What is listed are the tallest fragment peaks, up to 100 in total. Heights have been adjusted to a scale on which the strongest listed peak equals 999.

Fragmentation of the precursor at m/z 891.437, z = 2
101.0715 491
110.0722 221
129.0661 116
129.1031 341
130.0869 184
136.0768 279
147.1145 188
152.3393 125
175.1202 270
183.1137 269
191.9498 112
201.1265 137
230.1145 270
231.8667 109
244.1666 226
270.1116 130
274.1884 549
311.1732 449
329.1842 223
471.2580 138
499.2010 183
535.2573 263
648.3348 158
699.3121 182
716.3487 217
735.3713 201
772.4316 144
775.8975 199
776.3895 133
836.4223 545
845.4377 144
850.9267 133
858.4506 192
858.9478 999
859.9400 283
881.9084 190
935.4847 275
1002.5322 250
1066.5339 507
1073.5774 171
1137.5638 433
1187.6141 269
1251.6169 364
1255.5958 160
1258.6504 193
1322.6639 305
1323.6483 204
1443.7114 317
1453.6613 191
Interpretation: VTQMANAMVTSLGM[Oxidation]SPK
Probability correct: 99%
Close rivals: n/a
Modifications: oxidation on M14 | Cleavages seen: 13 of 16 | Protein: Mitochondrial inner membrane m-AAA protease component YTA10 (AFG3, P39925) | Species: Saccharomyces cerevisiae | Measured neutral mass: 1780.859 Da
Ion assignments:
147.1145	y1
244.1666	y2
535.2573	y5
648.3348	y6
735.3713	y7
836.4223	y8
935.4847	y9
1066.5339	y10
1137.5638	y11
1251.6169	y12
1322.6639	y13
1453.6613	y14
201.1265	b2
329.1842	b3
716.3487	b7
129.1031	y1-18
130.0869	y1-17
471.2580	y5-64
1002.5322	y10-64
1073.5774	y11-64
1187.6141	y12-64
1258.6504	y13-64
183.1137	b2-18
311.1732	b3-18
699.3121	b7-17
230.1145	TQ internal
101.0715	imm Q

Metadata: Derived from Saccharomyces cerevisiae. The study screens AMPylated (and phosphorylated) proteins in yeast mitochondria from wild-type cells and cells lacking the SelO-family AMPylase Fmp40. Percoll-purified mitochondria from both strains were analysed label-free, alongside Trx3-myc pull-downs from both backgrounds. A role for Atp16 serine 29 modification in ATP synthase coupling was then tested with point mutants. The digestion used trypsin. How were the ions fragmented? By HCD.